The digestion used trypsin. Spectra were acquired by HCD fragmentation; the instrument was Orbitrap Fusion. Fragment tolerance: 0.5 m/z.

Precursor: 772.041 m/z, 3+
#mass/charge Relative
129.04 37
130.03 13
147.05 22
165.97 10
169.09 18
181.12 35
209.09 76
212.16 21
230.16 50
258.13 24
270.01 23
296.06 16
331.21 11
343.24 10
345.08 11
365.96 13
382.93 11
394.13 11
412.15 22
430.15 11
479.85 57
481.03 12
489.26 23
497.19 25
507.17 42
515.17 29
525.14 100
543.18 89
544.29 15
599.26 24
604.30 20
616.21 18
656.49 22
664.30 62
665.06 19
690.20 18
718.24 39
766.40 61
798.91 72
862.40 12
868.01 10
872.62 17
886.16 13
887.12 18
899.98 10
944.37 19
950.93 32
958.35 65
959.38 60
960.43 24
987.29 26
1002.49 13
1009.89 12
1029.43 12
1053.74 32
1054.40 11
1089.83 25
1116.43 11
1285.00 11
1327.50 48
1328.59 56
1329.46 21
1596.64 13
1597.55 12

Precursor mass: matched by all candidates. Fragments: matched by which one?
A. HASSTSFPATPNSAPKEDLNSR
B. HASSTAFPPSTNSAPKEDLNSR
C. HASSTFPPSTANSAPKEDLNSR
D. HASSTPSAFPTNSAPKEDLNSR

Option A: HASSTSFPATPNSAPKEDLNSR.

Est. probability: 99%
Ions assigned:
| m/z | ion |
|---|---|
| 181.12 | a2 |
| 209.09 | b2 |
| 296.06 | b3 |
| 382.93 | b4 |
| 479.85 | y8^2 |
| 489.26 | y4 |
| 515.17 | y9^2 |
| 543.18 | b11^2 |
| 604.30 | y5 |
| 616.21 | y11^2 |
| 664.30 | y12^2 |
| 690.20 | a7 |
| 718.24 | b7 |
| 798.91 | y15^2 |
| 872.62 | y16^2 |
| 886.16 | b9 |
| 958.35 | y8 |
| 987.29 | b10 |
| 1009.89 | y19^2 |
| 1029.43 | y9 |
| 1053.74 | y20^2 |
| 1116.43 | y10 |
| 1327.50 | y12 |
| 1596.64 | y15 |
| 1597.55 | y15 iso1 |